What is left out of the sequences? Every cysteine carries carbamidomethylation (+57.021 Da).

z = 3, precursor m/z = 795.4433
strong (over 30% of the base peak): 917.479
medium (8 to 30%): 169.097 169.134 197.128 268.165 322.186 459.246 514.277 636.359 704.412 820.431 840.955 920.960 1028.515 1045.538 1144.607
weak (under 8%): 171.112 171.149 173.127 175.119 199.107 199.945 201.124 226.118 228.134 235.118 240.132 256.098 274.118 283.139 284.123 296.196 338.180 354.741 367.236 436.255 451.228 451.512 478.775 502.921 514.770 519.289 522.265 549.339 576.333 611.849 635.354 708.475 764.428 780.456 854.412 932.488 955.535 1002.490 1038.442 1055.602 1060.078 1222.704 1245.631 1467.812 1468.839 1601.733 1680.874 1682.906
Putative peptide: APVVSIHPPQLTVQPGQLAEFR (near certain)
Mods: none
Calculated mass: 2383.3012 Da
Precursor error: +2.9 ppm
Bonds covered: 13 of 21
Protein's organism: Homo sapiens
Neutral mass: 2383.308 Da
Order taken from the database: A1-P2, S5-H7, P8-T12, G16-Q17
Labelled peaks: y1 (175.119); y2 (322.186); y3 (451.228); y3++ (226.118); y4 (522.265); y5 (635.354); y7 (820.431); y8 (917.479); y8++ (459.246); y9 (1045.538); y10 (1144.607); y15++ (840.955); b2 (169.097); b3 (268.165); b4 (367.236); b7 (704.412); b14 (1467.812); y9-NH3 (1028.515); b5-H2O (436.255); b6-H2O (549.339); b12-H2O++ (611.849); internal PV-CO (169.134); internal SI-CO (173.127); internal PV (197.128); internal SI (201.124); internal VQ (228.134); internal HP (235.118); internal QPG (283.139); internal PVV (296.196); internal SIH (338.180)

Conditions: Species sampled: Homo sapiens. Fragmented by HCD.